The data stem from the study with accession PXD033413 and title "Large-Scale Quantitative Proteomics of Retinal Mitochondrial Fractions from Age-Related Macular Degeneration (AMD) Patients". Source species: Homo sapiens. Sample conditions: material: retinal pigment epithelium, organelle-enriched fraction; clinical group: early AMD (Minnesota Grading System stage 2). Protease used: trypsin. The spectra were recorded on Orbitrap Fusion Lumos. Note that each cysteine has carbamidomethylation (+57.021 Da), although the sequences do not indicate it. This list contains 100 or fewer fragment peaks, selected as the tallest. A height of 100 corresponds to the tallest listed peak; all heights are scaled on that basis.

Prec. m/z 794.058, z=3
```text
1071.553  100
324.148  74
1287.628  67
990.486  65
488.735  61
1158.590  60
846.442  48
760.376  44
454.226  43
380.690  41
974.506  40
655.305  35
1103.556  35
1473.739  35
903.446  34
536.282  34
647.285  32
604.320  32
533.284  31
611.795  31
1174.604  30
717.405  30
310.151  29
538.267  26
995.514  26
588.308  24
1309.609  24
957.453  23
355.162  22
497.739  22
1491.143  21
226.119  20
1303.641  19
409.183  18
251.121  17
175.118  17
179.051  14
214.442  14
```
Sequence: HGVDTHLFSVESPQELAAWTR
Match probability: 99%
Cleavages seen: 14 of 20; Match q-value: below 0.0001; Taxon: Homo sapiens; Measured neutral mass: 2379.152 Da; Order not shown by the fragments: H1-D4, T5-H6, A18-T20
Fragment annotation:
  175.118 y1
  226.119 internal PQ
  324.148 b6++
  355.162 internal PQE
  380.690 b7++
  409.183 b4
  454.226 b8++
  488.735 b9-H2O++
  497.739 b9++
  533.284 y4
  536.282 y9++
  538.267 b10-H2O++
  604.320 y5
  611.795 b11++
  647.285 b6
  655.305 b12++
  717.405 y6
  760.376 b7
  846.442 y7
  974.506 y8
  1071.553 y9
  1158.590 y10
  1287.628 y11
  1309.609 b12
  1473.739 y13